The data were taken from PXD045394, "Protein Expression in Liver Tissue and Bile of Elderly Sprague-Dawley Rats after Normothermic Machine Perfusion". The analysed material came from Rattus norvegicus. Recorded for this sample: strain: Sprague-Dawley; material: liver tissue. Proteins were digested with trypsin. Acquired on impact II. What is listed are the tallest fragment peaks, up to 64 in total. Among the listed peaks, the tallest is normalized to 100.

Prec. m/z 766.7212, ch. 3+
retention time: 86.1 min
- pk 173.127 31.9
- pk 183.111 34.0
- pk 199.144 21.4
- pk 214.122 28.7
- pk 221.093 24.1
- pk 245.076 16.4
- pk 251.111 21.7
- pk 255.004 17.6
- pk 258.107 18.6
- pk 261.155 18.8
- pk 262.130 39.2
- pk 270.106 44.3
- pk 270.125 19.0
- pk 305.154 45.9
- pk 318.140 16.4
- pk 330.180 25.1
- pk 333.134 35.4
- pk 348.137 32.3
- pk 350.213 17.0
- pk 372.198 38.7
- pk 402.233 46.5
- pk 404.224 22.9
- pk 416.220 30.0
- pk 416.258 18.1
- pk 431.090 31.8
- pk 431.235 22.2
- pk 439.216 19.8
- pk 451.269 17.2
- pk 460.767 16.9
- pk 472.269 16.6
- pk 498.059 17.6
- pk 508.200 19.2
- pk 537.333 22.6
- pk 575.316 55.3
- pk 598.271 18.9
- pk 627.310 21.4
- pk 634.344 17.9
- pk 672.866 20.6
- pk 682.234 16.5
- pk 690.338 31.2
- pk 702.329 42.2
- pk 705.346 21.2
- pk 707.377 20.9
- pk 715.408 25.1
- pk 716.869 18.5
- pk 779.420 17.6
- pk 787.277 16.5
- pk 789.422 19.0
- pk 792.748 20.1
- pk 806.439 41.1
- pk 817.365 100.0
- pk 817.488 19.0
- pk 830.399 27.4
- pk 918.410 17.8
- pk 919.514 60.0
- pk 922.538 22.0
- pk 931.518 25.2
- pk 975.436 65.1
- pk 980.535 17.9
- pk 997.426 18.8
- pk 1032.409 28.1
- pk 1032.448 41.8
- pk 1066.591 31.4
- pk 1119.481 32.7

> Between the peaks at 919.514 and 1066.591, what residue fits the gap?
The interval measures 147.077 and matches phenylalanine (F), residue mass 147.068.

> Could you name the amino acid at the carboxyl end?
Lysine, written K.

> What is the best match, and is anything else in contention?
QPLGPVDVLFLSGGTDGQDGPTK - 99%

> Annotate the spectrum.
- y4, 402.233
- y7, 702.329
- y8, 817.365
- y9, 918.410
- y10, 975.436
- y11, 1032.448
- y12, 1119.481
- y14^2, 690.338
- b7, 707.377
- b8, 806.439
- b9, 919.514
- b10, 1066.591
- y6-18, 627.310
- b6-17, 575.316
- b8-17, 789.422
- int DGP, 270.106

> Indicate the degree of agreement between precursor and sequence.
Theoretical m/z = 766.7253, thus error = -5.3 ppm.

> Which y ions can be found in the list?
y4, y7, y8, y9, y10, y11, y12 and y14.

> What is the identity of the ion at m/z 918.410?
m/z 918.410 = y9; the last 9 residues (TDGQDGPTK), charge 1+.